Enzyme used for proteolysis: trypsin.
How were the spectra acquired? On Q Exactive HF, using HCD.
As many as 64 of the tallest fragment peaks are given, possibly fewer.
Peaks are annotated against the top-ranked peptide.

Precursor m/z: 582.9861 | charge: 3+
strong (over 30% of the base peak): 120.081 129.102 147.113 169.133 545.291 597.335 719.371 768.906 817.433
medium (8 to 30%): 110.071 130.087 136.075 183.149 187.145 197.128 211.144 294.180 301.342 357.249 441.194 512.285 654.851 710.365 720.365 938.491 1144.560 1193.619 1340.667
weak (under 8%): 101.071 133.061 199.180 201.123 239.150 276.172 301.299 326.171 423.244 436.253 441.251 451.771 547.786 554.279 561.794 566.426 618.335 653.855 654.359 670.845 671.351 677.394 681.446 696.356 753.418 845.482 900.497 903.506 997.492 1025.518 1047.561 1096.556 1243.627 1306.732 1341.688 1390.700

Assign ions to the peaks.
147.11 y1 +K, 294.18 y2 +F, 441.25 y3 +F, 512.29 y4 +A, 938.49 y8, 597.34 y10++ +VR, 654.85 y11++ +D, 719.37 y12++ +E, 768.91 y13++ +V, 817.43 y14++ +P, 545.29 y14+++, 211.14 b2 +LP, 554.28 b5 +VED, 618.34 b11++, 653.86 b12++ +A, 129.10 y1-H2O, 130.09 y1-NH3, 276.17 y2-H2O, 710.37 y12-H2O++, 183.15 a2, 169.13 internal PV-CO, 197.13 internal PV, 201.12 internal LS, 326.17 internal PVE, 120.08 imm F, 654.36 b12++ isotope

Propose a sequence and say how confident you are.
1. LPVEDVRPLSEAFFK - very strong